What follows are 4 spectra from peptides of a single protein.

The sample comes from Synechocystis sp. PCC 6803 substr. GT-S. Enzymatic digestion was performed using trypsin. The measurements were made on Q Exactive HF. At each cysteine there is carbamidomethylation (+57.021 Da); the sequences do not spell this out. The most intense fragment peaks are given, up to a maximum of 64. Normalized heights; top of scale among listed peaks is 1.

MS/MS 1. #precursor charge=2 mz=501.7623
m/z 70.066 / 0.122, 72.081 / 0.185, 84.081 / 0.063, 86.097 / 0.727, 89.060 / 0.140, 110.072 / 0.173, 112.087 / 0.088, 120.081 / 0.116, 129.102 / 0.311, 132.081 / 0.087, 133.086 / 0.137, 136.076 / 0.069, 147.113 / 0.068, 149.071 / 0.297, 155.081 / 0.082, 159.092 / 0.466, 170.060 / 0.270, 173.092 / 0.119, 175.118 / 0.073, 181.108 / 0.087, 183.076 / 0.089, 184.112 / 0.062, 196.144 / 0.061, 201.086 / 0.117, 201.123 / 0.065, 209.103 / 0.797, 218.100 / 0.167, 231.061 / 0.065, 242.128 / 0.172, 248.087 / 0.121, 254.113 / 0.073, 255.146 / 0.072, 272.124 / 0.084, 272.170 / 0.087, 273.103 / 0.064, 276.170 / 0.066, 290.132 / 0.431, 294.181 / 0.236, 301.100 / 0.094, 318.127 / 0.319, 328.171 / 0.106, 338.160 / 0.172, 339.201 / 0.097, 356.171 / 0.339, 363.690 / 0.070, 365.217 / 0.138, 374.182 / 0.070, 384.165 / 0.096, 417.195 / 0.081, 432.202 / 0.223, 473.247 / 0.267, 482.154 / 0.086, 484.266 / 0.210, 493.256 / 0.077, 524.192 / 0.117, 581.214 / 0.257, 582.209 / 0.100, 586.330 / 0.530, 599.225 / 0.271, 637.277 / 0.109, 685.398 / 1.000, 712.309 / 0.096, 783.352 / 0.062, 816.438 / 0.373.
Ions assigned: y1 = 175.118, y2 = 272.170, y4 = 473.247, y5 = 586.330, y6 = 685.398, y7 = 816.438, b2 = 318.127, b3 = 417.195, y2-17 = 255.146, a2 = 290.132, internal-LS = 201.123, imm(P) = 70.066, imm(V) = 72.081, imm(L/I) = 86.097, imm(R-17) = 112.087, imm(W) = 159.092
Best hit: WMVLSNPR
Estimated confidence: 99%
Other candidates: nothing close

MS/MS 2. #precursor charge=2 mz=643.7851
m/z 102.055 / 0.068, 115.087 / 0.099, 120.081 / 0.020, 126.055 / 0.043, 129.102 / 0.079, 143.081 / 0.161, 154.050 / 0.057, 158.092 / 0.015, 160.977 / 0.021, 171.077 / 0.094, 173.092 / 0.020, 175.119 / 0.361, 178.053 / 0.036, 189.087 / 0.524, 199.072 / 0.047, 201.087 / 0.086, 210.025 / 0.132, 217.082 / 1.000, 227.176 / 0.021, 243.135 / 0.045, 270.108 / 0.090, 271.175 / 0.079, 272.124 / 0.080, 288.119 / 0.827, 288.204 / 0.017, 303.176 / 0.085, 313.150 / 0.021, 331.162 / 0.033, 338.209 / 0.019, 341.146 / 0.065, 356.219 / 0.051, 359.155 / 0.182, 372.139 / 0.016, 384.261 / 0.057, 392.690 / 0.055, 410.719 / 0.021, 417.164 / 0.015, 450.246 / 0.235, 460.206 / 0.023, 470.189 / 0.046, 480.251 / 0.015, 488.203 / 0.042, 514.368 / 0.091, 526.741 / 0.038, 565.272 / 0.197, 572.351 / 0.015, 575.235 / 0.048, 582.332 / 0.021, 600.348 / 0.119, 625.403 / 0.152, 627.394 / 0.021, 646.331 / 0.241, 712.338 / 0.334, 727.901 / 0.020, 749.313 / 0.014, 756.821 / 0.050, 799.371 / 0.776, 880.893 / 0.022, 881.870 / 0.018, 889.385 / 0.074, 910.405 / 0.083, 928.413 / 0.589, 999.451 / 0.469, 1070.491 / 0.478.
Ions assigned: y1 = 175.119, y2 = 303.176, y3 = 450.246, y4 = 565.272, y5 = 712.338, y6 = 799.371, y7 = 928.413, y8 = 999.451, y9 = 1070.491, b2 = 217.082, b3 = 288.119, b4 = 359.155, b5 = 488.203, b6 = 575.235, y1-17 = 158.092, y7-18 = 910.405, y9-18(2+) = 526.741, b2-18 = 199.072, b3-18 = 270.108, b4-18 = 341.146, b5-18 = 470.189, a2 = 189.087, a4 = 331.162, a5 = 460.206, internal-AA-28 = 115.087, internal-AA = 143.081, internal-EA-28 = 173.092, internal-EA = 201.087, internal-EAA = 272.124, imm(E) = 102.055, imm(F) = 120.081
Best hit: SEAAESFDFQR
Estimated confidence: 99%
Other candidates: nothing close

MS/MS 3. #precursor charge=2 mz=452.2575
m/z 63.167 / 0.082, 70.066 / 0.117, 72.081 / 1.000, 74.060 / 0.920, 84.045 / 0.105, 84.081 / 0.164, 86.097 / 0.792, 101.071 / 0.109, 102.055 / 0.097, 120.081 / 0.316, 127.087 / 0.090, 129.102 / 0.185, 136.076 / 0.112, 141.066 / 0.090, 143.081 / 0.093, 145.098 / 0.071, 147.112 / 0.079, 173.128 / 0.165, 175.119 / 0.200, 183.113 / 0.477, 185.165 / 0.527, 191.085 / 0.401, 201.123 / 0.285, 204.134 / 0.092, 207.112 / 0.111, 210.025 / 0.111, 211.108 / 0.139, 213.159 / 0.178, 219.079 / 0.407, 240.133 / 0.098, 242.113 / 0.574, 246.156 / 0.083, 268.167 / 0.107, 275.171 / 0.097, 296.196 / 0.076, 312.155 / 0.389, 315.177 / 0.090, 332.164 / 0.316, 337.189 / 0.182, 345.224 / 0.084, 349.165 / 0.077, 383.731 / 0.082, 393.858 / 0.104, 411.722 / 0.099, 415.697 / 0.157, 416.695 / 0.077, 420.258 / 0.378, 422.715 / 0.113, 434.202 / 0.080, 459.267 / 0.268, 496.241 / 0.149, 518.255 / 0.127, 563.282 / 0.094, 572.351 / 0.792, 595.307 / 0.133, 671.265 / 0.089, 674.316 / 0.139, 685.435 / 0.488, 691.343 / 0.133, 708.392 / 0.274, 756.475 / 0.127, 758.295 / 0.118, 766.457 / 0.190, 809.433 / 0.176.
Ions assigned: y1 = 175.119, y2 = 246.156, y3 = 345.224, y4 = 459.267, y5 = 572.351, y6 = 685.435, y7 = 756.475, b2 = 219.079, b3 = 332.164, b3-64 = 268.167, a2 = 191.085, precursor-64(2+) = 420.258, imm(V) = 72.081, imm(L/I) = 86.097
Best hit: M[Oxidation]AILNVAR
Estimated confidence: 99%
Other candidates: nothing close

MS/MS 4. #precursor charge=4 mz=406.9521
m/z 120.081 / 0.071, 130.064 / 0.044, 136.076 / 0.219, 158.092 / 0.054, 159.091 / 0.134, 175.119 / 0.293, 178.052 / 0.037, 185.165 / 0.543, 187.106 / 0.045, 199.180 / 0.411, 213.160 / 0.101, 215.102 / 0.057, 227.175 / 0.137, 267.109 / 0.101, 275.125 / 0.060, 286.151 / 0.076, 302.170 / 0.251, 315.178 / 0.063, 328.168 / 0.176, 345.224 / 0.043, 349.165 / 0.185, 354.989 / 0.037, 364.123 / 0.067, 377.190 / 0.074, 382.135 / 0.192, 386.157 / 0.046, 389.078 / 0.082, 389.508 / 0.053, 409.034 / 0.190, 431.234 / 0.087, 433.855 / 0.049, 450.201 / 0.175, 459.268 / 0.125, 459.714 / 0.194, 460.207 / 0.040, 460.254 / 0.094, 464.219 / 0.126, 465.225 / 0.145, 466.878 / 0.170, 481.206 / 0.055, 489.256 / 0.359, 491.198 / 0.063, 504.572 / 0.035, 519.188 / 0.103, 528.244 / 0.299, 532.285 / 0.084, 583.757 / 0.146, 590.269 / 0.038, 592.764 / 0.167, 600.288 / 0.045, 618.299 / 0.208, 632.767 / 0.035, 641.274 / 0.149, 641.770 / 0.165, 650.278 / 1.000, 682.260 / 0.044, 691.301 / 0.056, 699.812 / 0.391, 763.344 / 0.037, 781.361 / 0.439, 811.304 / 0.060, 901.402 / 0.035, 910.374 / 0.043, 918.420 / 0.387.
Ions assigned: y1 = 175.119, y3 = 489.256, y4 = 618.299, y5 = 781.361, y6 = 918.420, y6(2+) = 459.714, y7(2+) = 528.244, y8(2+) = 592.764, y9(2+) = 650.278, y9(3+) = 433.855, y10(2+) = 699.812, y10(3+) = 466.878, y11(3+) = 504.572, b2 = 227.175, y1-17 = 158.092, y2-17 = 286.151, y4-18 = 600.288, y5-18 = 763.344, y6-17 = 901.402, y8-18(2+) = 583.757, y9-18(2+) = 641.274, y9-17(2+) = 641.770, y10-17(2+) = 691.301, a2 = 199.180, internal-LV-28 = 185.165, internal-VD-28 = 187.106, internal-LV = 213.160, internal-VD = 215.102, internal-EH = 267.109, internal-HH = 275.125, internal-DEH-18 = 364.123, internal-DEH = 382.135, internal-VDEH = 481.206, imm(Y) = 136.076, imm(W) = 159.091
Best hit: LLVDEHHYEWQR
Estimated confidence: 99%
Other candidates: nothing close

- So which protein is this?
  Glycogen phosphorylase (glgP, P73511).

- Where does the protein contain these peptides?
  SEAAESFDFQR (253-263), LLVDEHHYEWQR (351-362), WMVLSNPR (490-497), MAILNVAR (799-806).

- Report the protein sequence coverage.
  In residues: 39 of 849, or 5%.